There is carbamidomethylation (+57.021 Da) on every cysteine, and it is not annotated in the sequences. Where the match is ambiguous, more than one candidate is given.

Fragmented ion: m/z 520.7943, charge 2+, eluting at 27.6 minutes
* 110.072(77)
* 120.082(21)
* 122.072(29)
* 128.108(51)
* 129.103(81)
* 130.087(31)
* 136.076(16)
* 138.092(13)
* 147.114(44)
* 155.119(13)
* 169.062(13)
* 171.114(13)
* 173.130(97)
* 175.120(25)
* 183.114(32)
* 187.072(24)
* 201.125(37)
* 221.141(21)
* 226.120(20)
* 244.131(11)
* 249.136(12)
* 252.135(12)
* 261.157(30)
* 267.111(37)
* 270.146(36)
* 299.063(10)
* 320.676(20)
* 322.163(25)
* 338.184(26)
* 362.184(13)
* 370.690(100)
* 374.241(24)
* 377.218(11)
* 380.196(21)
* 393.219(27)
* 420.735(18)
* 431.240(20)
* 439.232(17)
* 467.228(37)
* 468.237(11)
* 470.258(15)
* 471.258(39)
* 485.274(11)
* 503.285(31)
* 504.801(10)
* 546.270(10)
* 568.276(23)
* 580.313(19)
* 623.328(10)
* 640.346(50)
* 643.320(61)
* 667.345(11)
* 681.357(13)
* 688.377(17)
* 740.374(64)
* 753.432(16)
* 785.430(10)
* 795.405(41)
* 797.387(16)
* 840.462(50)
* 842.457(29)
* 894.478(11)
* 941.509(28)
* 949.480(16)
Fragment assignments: y1 = 147.11, y2 = 261.16, y3 = 374.24, y4 = 503.29, y5 = 640.35, y5++ = 320.68, y6 = 753.43, y6++ = 377.22, y7 = 840.46, y7++ = 420.74, y8 = 941.51, y8++ = 471.26, b2 = 201.13, b6 = 667.35, b8 = 894.48, y1-H2O = 129.10, y1-NH3 = 130.09, y2-NH3 = 244.13, y4-H2O = 485.27, b2-H2O = 183.11, b3-H2O = 270.15, a2 = 173.13, internal HE = 267.11, internal SLH = 338.18, internal LHE-H2O = 362.18, internal LHE = 380.20, internal TSLH = 439.23, internal SLHE = 467.23, Imm-H = 110.07
Shortlist:
* VTSLHELNK, 99%
Backbone bonds with an ion: 8 of 8; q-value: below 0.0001; Protein match: Mitochondrial thiamine pyrophosphate carrier 1 (YHM1, A0A1D8PPR4); Taxon: Candida albicans; Order not fixed by the main ion series: none
Further peaks fit a co-eluting peptide: EGIPPDQQR, charge 2, m/z 520.26; its peaks: y1 = 175.12, b2 = 187.07, y3 = 431.24, y4 = 546.27, y5 = 643.32, y6 = 740.37

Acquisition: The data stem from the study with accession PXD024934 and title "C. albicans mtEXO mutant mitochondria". Organism(s): Candida albicans. The sample: material: isolated mitochondria; extract: FASP trypsin digest. Protein digestion was performed with trypsin. Instrument: LTQ Orbitrap Elite, HCD.